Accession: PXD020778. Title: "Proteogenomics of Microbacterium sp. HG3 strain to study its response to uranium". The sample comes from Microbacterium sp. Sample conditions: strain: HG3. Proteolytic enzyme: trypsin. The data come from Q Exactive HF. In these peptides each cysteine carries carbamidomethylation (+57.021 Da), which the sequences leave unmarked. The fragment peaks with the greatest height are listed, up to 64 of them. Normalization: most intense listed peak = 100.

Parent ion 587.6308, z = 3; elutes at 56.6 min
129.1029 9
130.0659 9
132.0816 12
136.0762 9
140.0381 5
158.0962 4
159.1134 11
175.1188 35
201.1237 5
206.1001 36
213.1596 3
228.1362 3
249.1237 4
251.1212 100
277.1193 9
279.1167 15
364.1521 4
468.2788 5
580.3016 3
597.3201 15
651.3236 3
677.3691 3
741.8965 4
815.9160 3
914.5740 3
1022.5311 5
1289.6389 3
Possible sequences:
1. MFESVQTLIDEHRR: probable, 90%
Chemical formula: C75H121N23O24S
Calculated monoisotopic mass: 1759.8676 Da
Precursor mass error: +1.7 ppm
Explained intensity: 64%
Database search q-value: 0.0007
Protein: Peptide chain release factor 1 (prfA, A0ACD4B258)
Measured neutral mass: 1759.871 Da
Order taken from the database: M1-F2, S4-D10, H12-R13
What each peak is: y(1) 175.12; y(3) 468.28; y(4) 597.32; y(11)++ 677.37; y(12)++ 741.90; b(2) 279.12; y(4)-NH3 580.30; y(8)-NH3 1022.53; a(2) 251.12; int(VQ) 228.14; int(FE-CO) 249.12; int(FE) 277.12; int(FES) 364.15